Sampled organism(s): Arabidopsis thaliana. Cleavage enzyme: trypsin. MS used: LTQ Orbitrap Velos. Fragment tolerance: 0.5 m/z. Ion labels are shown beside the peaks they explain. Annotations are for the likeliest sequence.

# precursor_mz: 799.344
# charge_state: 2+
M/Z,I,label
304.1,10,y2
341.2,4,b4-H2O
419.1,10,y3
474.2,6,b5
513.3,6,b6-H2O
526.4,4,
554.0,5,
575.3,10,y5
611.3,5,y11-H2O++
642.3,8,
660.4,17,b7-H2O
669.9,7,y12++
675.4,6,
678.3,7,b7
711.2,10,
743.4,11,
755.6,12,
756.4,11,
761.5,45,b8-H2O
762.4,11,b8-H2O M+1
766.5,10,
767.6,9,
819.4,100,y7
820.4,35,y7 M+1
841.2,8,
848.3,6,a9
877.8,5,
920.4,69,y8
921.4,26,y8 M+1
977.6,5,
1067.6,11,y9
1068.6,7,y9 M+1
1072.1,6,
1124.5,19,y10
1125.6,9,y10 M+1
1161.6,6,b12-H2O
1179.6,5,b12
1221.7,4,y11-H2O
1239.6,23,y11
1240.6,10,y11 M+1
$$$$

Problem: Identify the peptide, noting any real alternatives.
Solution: DGSVDGFTPM[Oxidation]GVDER, probability 99%